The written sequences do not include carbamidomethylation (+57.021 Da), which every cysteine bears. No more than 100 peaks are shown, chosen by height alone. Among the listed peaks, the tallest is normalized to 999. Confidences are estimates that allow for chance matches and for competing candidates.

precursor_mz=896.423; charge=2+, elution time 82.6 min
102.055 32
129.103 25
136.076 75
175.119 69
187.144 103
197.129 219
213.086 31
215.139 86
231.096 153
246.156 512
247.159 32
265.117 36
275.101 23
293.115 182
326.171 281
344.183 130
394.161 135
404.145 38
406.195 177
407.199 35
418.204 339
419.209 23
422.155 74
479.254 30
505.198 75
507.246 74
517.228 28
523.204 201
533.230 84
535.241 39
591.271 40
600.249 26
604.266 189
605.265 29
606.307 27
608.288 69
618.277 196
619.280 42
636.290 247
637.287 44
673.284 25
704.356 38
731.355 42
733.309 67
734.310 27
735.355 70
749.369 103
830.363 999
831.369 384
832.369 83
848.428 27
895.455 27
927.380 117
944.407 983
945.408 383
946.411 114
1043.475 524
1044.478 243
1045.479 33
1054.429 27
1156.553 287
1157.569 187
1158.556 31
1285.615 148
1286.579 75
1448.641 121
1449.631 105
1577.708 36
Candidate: none found
Precursor neutral mass: 1790.831 Da

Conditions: enzyme=trypsin. Tandem mass spectra were obtained on Q Exactive HF by means of HCD fragmentation.